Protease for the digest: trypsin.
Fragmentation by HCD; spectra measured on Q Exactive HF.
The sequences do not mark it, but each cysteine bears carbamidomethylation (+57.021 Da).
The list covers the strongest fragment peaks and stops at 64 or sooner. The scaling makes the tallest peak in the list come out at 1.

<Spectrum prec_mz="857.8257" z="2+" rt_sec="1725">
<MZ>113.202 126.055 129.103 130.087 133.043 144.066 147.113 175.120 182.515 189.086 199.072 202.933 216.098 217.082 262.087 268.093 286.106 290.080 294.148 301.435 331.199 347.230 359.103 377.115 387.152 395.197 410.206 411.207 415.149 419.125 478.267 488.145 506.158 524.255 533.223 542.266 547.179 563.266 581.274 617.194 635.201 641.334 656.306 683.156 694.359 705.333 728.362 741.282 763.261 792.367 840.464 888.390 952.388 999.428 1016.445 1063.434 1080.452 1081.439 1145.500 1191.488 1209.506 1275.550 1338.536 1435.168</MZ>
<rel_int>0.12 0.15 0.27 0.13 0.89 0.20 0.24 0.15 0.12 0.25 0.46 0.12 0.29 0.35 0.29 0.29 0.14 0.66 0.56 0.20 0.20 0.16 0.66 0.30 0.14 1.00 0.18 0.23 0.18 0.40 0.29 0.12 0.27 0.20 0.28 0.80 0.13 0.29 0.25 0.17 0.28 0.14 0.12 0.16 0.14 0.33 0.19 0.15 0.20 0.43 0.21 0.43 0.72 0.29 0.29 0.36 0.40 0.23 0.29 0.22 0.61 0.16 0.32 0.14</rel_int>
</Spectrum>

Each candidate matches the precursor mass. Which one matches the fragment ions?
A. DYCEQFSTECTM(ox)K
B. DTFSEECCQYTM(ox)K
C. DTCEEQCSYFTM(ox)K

Selected: C, DTCEEQCSYFTM(ox)K.

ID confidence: 99%
Matched peaks: 147.113 y_1 | 294.148 y_2 | 395.197 y_3 | 542.266 y_4 | 705.333 y_5 | 792.367 y_6 | 952.388 y_7 | 1080.452 y_8 | 1209.506 y_9 | 1338.536 y_10 | 217.082 b_2 | 377.115 b_3 | 506.158 b_4 | 635.201 b_5 | 763.261 b_6 | 129.103 y_1-H2O | 130.087 y_1-NH3 | 331.199 y_3-CH4SO | 478.267 y_4-CH4SO | 524.255 y_4-H2O | 641.334 y_5-CH4SO | 728.362 y_6-CH4SO | 888.390 y_7-CH4SO | 1063.434 y_8-NH3 | 1145.500 y_9-CH4SO | 1191.488 y_9-H2O | 741.282 y_11-NH3++ | 199.072 b_2-H2O | 359.103 b_3-H2O | 488.145 b_4-H2O | 617.194 b_5-H2O | 189.086 a_2 | 262.087 int(TC) | 290.080 int(CE) | 387.152 int(EEQ) | 419.125 int(CEE) | 133.043 imm. C(cam)